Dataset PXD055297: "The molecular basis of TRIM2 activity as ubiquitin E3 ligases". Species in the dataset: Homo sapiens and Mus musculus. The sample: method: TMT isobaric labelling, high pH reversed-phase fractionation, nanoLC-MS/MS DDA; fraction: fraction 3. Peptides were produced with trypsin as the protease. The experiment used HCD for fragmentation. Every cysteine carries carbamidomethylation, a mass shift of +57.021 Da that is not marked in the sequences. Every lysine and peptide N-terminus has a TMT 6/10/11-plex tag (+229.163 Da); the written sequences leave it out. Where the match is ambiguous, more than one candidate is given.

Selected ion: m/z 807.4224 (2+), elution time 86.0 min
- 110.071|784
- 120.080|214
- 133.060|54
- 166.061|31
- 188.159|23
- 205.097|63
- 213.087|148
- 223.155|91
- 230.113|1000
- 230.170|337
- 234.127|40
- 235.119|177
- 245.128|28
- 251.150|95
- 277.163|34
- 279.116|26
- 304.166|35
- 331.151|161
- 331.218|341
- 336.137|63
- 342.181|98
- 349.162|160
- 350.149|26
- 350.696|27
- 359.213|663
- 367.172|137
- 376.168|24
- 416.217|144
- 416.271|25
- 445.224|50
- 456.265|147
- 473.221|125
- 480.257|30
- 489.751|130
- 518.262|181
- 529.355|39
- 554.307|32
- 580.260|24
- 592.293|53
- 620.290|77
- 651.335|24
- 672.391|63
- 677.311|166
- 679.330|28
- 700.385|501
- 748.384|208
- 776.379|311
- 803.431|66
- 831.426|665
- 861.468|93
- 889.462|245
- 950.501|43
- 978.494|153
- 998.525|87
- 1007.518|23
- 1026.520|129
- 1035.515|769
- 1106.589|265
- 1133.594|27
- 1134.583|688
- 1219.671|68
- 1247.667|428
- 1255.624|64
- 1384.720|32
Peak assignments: [(230.113, "y2"), (110.071, "imm. H"), (1035.515, "b7"), (1134.583, "b8"), (831.426, "b5"), (359.213, "b1"), (700.385, "b4"), (1247.667, "b9"), (331.218, "a1"), (230.170, "cleaved tag"), (1106.589, "a8"), (120.080, "imm. F"), (235.119, "internal HP"), (677.311, "internal PPFMFG"), (349.162, "y3-H2O"), (978.494, "b6"), (213.087, "y2-NH3"), (456.265, "b2"), (367.172, "y3"), (473.221, "internal PPFM"), (342.181, "internal PPF"), (251.150, "internal LH"), (223.155, "internal LH-CO"), (620.290, "internal PPFMF"), (1219.671, "a9"), (803.431, "a5"), (1255.624, "y11"), (205.097, "internal FG"), (336.137, "internal MFG"), (672.391, "a4"), (133.060, "y1"), (950.501, "a6"), (304.166, "internal FGV"), (1384.720, "b10"), (480.257, "y4"), (245.128, "internal PF"), (679.330, "internal PFMFGV"), (350.149, "y3-NH3"), (279.116, "internal FM"), (580.260, "internal PFMFG"), (376.168, "internal PFM"), (1007.518, "a7")]
Suggested sequence: EPPFMFGVLHPN, probability 99%
PTMs: only the fixed ones
Share of listed intensity explained: 81%
Cleavages seen: 10 of 11
Source protein: Adipocyte plasma membrane-associated protein (Apmap, Q9D7N9)
Precursor neutral mass: 1612.830 Da
Order not fixed by the main ion series: P3-F4